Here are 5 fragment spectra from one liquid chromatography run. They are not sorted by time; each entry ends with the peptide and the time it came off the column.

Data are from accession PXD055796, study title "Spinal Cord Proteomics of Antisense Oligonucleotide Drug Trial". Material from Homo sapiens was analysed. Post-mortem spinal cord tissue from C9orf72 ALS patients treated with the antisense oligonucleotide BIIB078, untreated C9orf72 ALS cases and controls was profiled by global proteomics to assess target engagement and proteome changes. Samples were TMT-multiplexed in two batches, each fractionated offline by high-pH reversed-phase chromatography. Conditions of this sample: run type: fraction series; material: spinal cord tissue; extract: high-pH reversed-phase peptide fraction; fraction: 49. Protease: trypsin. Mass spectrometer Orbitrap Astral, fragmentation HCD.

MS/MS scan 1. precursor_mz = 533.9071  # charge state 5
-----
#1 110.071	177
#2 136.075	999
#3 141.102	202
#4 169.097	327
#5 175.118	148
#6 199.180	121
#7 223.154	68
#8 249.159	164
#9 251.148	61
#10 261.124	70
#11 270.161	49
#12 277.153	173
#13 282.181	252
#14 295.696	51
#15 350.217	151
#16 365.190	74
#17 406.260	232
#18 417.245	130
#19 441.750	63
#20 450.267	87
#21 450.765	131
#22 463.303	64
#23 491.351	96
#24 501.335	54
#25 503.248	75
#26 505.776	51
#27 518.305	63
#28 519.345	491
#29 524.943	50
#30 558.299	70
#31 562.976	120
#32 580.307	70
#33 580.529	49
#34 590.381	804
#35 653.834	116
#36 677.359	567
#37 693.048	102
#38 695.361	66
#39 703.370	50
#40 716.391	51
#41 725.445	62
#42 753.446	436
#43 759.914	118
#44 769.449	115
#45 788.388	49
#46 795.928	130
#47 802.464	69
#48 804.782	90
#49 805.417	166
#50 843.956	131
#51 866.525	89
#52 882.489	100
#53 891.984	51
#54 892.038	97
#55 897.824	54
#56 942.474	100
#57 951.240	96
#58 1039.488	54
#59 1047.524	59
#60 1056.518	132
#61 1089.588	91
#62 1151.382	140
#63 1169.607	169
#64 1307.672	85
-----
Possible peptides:
1) [TMTpro]-TLAYLLPAIVHINHQPYLER	secure
Assignments: {"imm(H)": 110.071, "imm(Y)": 136.075, "internal PA-CO": 141.102, "internal PA": 169.097, "y1": 175.118, "internal HI-CO": 223.154, "internal YL-CO": 249.159, "internal HI": 251.148, "internal PY": 261.124, "internal YL": 277.153, "internal LPA": 282.181, "internal IVH": 350.217, "internal HIN": 365.190, "b1": 406.260, "y3": 417.245, "internal IVHI": 463.303, "a2": 491.351, "b2-H2O": 501.335, "internal PYLE": 503.248, "internal PAIVH": 518.305, "b2": 519.345, "y14^3": 562.976, "y4": 580.307, "b3": 590.381, "y10^2": 653.834, "y5": 677.359, "y11^2": 703.370, "y18^3": 716.391, "a4": 725.445, "b4": 753.446, "y12^2": 759.914, "y6-NH3": 788.388, "y6": 805.417, "y14^2": 843.956, "b5": 866.525, "y15-NH3^2": 891.984, "y7": 942.474, "y8-NH3": 1039.488, "y8": 1056.518, "y9": 1169.607}
Eluted at 13.2 min

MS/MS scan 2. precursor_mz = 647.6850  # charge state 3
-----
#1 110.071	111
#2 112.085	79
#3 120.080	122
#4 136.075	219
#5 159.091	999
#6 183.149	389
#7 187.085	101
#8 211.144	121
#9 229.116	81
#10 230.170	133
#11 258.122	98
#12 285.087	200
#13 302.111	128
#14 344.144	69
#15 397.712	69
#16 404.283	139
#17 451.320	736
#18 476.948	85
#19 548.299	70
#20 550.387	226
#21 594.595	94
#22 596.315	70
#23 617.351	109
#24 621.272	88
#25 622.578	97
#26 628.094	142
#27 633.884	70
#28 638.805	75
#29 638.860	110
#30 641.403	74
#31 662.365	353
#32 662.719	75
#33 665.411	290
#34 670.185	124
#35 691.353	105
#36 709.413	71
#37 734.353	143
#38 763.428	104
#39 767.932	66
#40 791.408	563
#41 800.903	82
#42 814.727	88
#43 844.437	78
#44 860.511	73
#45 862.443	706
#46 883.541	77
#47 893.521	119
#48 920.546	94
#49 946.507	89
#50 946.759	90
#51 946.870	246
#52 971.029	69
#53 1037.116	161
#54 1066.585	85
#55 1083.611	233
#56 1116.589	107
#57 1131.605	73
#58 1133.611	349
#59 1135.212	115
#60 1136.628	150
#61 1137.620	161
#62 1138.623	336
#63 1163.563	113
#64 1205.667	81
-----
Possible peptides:
1) [TMTpro]-VEEEAWDLDVK[TMTpro]	secure
Assignments: {"imm(W)": 159.091, "internal DL": 229.116, "internal AW": 258.122, "internal WD": 302.111, "internal DLD": 344.144, "b1": 404.283, "y1": 451.320, "y2": 550.387, "b3": 662.365, "y3": 665.411, "b4": 791.408, "b5-H2O": 844.437, "b5": 862.443, "y5": 893.521, "parent^2": 971.029, "y7-NH3": 1133.611, "b7": 1163.563}
Eluted at 10.0 min

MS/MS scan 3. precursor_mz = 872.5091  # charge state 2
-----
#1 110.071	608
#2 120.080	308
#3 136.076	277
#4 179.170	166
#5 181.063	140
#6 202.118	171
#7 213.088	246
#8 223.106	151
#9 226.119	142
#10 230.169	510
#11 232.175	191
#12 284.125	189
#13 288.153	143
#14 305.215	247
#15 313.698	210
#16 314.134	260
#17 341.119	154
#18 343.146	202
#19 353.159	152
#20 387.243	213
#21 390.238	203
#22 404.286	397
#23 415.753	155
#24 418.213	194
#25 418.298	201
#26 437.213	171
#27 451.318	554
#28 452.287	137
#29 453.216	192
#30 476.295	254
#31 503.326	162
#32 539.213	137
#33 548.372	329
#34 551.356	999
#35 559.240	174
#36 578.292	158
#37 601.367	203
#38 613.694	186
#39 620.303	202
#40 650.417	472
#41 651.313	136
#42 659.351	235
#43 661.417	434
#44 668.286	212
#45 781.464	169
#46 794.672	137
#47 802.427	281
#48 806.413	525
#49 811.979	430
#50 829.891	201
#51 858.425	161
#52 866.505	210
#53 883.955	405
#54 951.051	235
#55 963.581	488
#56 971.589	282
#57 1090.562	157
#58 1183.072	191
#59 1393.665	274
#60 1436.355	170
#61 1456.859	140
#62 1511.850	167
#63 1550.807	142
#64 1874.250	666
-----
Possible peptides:
1) [TMTpro]-VFVMPNGMLK[TMTpro]	secure
Assignments: {"imm(F)": 120.080, "tag ion": 305.215, "b1": 404.286, "y1": 451.318, "b2": 551.356, "b3": 650.417, "b4": 781.464, "y5": 866.505}
Eluted at 12.2 min

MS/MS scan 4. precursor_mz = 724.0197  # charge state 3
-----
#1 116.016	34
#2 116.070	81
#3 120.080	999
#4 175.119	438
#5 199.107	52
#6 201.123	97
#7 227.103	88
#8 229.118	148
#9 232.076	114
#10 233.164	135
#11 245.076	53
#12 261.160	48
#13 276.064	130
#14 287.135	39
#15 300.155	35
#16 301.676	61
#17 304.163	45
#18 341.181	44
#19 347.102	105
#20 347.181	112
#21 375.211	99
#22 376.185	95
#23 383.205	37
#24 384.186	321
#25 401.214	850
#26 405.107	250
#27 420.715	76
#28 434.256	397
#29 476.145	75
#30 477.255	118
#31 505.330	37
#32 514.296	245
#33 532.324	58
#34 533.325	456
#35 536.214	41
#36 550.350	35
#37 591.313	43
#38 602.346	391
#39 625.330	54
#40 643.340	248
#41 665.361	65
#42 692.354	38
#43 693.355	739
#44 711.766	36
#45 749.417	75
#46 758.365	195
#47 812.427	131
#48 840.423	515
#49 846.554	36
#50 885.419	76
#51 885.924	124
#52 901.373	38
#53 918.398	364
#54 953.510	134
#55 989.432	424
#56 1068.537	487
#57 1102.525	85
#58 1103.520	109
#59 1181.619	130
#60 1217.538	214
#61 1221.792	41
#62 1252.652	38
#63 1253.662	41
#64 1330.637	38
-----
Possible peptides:
1) [TMTpro]-EVC[Carbamidomethyl]FIDIAC[Carbamidomethyl]DEIPER	secure
Assignments: {"imm(F)": 120.080, "y1": 175.119, "internal PE-CO": 199.107, "internal ID-CO": 201.123, "internal PE": 227.103, "internal ID": 229.118, "internal AC[Carbamidomethyl]": 232.076, "internal FI-CO": 233.164, "internal DE": 245.076, "internal FI": 261.160, "internal C[Carbamidomethyl]D": 276.064, "y2-NH3": 287.135, "internal DIA": 300.155, "y2": 304.163, "internal AC[Carbamidomethyl]D": 347.102, "internal FID": 376.185, "y3-H2O": 383.205, "y3-NH3": 384.186, "y3": 401.214, "internal C[Carbamidomethyl]DE": 405.107, "b1": 434.256, "internal AC[Carbamidomethyl]DE": 476.145, "a2": 505.330, "y4": 514.296, "b2": 533.325, "internal C[Carbamidomethyl]FID": 536.214, "y5-H2O": 625.330, "y5": 643.340, "a3": 665.361, "b3": 693.355, "y6": 758.365, "a4": 812.427, "b4": 840.423, "y7-NH3": 901.373, "y7": 918.398, "b5": 953.510, "y8": 989.432, "b6": 1068.537, "y9": 1102.525, "y9 13C": 1103.520, "b7": 1181.619, "y10": 1217.538, "b8": 1252.652, "b8 13C": 1253.662, "y11": 1330.637}
Eluted at 12.0 min

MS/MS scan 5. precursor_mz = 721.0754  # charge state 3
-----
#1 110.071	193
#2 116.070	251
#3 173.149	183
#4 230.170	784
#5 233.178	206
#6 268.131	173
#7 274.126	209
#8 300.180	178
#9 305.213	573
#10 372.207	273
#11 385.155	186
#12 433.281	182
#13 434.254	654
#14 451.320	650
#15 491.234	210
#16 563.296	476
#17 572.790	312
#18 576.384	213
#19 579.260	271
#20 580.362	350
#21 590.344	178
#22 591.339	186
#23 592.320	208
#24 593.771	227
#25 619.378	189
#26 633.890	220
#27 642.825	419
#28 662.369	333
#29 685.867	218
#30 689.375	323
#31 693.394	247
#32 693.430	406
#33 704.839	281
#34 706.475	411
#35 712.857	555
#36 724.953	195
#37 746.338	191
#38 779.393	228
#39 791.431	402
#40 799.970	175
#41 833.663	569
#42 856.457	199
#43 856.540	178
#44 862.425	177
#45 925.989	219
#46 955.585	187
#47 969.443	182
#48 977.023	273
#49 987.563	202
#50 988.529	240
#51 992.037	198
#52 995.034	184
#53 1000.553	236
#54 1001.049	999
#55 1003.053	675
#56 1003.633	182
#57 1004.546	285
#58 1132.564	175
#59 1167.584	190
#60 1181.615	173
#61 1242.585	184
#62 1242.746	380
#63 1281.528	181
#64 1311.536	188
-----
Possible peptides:
1) [TMTpro]-EEVEQETK[TMTpro]EK[TMTpro]	secure
Assignments: {"tag ion": 305.213, "b1": 434.254, "y1": 451.320, "b2": 563.296, "y2": 580.362, "b3": 662.369, "b8^2": 791.431, "y8^2": 799.970, "y5": 1242.746}
Eluted at 1.9 min